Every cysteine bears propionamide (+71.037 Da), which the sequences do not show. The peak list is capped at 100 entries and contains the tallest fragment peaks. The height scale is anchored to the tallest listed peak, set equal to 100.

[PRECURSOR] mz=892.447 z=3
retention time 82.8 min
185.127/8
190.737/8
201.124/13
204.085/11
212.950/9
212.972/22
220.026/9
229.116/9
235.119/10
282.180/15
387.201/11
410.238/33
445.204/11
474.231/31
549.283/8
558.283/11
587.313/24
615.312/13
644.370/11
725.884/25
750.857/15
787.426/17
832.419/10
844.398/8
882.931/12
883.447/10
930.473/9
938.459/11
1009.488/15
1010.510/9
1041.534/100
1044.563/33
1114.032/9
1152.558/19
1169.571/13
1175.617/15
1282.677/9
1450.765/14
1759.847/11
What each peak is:
mz,ion
387.201,y(3) +PDR
474.231,y(4) +S
587.313,y(5) +L
787.426,y(7) +SI
1044.563,y(10) +GSL
1175.617,y(11) +M
558.283,b(5)
1010.510,b(9)
615.312,y(12)-NH3 2+
445.204,int. TTQN
Possible sequences:
1. ITTQNPLNQSSMNAMGSLSILSPDR [90%]
Modifications: none
Calculated monoisotopic mass: 2674.3054 Da
Matched intensity: 28%
Bond coverage: 8 of 24
Protein: Stalled ribosome sensor GCN1 (GCN1, A0A3Q1N191)
Taxon: Bos taurus
Neutral mass: 2674.319 Da
Order not shown by the fragments: I1-N5, P6-Q9, S10-A14, G16-L18, S19-I20, P23-R25

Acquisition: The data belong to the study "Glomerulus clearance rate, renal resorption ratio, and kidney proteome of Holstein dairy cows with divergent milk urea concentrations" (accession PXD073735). Sample origin: Bos taurus. Conditions of this sample: strain: German Holstein; material: kidney cortex and medulla; medium: total mixed ration, 15% crude protein. Digestion was done with trypsin. Instrument: Q Exactive HF.